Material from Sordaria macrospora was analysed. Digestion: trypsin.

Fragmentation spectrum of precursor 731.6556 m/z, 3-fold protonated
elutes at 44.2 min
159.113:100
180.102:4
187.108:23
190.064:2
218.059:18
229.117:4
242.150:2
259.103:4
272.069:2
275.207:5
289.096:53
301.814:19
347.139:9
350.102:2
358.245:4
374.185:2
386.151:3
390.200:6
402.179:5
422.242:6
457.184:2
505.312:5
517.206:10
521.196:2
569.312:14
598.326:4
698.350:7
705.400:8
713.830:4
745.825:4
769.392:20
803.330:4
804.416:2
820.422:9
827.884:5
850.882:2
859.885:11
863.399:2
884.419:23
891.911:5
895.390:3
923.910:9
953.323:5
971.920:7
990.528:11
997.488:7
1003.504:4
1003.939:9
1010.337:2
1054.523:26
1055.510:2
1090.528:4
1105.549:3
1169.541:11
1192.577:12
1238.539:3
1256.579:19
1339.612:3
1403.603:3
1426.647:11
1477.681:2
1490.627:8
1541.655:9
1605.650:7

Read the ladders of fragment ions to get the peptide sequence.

A neutral mass of 2191.945 Da follows from the precursor at m/z 731.6556 with charge 3+.

Reading the y ions from the C-terminus, with water plus a proton (19.018) as the start:
y2 275.207: +256.189 = a gap consistent with K + K
y3 422.242: +147.035 = M(+15.99)
y4 569.312: +147.070 = F
y5 698.350: +129.038 = E
y6 769.392: +71.042 = A
y7 884.419: +115.027 = D
y8 997.488: +113.069 = L/I
y9 1054.523: +57.035 = G
y10 1169.541: +115.018 = D
y11 1256.579: +87.038 = S
y12 1403.603: +147.024 = M(+15.99)
y13 1490.627: +87.024 = S
y14 1605.650: +115.023 = D
Step from the final y ion to the whole peptide (MH+): 587.30 = unidentified residues

Stepping through the b ions from the N-terminus, beginning from a proton (1.007):
b2 187.108: +186.101 = maybe S + V; order not shown
b3 347.139: +160.031 = C(+57.02)

b 347.139 plus y 1605.650 differs from the neutral mass plus two protons by 241.17 = maybe K + L/I; order not shown

What the steps support is [gap 186.101]C(+57.02)[gap 241.17]DSM(+15.99)SDGLDAEFM(+15.99)[gap 256.189]; they leave the rest open. Each L may be isoleucine.

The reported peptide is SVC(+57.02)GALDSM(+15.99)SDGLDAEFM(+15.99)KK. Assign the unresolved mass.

- SV: calculated 186.100, observed 186.101
- GAL: calculated 241.143, observed 241.17
- KK: calculated 256.190, observed 256.189
Whole peptide: calculated 2191.944 Da, measured 2191.945.

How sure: near certain
Peaks accounted for:
159.11	a2
289.10	int(C(+57.02)GA)
1054.52	y9
884.42	y7
187.11	b2
769.39	y6
1256.58	y11
218.06	int(C(+57.02)G)
569.31	y4
1192.58	y11-CH4SO
1426.65	y13-CH4SO
1169.54	y10
990.53	y9-CH4SO
859.89	y15²⁺
1003.94	y18²⁺
820.42	y7-CH4SO
347.14	b3
923.91	y17²⁺
1490.63	y13
997.49	y8
1605.65	y14
971.92	y18-CH4SO²⁺
698.35	y5
422.24	y3
827.88	y15-CH4SO²⁺
891.91	y17-CH4SO²⁺
275.21	y2
505.31	y4-CH4SO
402.18	int(C(+57.02)GAL)
229.12	int(LD)
745.83	y13²⁺
713.83	y13-CH4SO²⁺
803.33	y14²⁺
358.25	y3-CH4SO
895.39	y16²⁺
1403.60	y12
1339.61	y12-CH4SO
386.15	b4-H2O
1105.55	y10-CH4SO
457.18	b5-H2O
850.88	y15-H2O²⁺
190.06	int(C(+57.02)G-CO)
242.15	int(GAL)
350.10	int(DSM(+15.99))
863.40	y16-CH4SO²⁺